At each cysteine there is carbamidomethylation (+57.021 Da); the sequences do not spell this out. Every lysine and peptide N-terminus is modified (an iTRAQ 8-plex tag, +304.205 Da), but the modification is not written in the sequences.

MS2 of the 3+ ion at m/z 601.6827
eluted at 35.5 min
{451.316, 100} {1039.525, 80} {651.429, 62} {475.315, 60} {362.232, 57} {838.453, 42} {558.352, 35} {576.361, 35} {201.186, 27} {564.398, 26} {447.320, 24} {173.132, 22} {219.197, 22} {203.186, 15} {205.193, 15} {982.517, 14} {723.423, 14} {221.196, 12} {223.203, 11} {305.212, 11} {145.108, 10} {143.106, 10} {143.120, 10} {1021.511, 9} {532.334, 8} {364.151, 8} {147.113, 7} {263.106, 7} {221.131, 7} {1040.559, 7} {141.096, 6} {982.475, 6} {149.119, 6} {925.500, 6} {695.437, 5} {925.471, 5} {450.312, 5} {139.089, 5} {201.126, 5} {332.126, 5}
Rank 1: GITFDSGGISIK
Estimated probability: 99%
Formula: C67[13C]14H135N19[15N]2O24
Theoretical neutral mass: 1802.0399 Da
Intensity explained: 72%
Bond coverage: 11 of 11
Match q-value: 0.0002
Protein: Cytosol aminopeptidase (LAP3, A0ABI7ZES9)
Precursor neutral mass: 1802.026 Da
Interpreted peaks: 305.21 = cleaved tag; 362.23 = b1; 364.15 = internal-TFD; 447.32 = a2; 451.32 = y1; 475.32 = b2; 558.35 = b3-H2O; 564.40 = y2; 576.36 = b3; 651.43 = y3; 695.44 = a4; 723.42 = b4; 838.45 = b5; 925.50 = b6; 982.52 = b7; 1021.51 = b8-H2O; 1039.53 = b8

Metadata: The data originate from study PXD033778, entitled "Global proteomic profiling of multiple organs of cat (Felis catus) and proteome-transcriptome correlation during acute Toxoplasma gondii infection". Sample from Felis catus. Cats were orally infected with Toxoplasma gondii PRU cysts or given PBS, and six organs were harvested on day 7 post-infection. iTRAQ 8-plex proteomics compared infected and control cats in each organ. Proteolysis: trypsin. Acquisition instrument: TripleTOF 5600.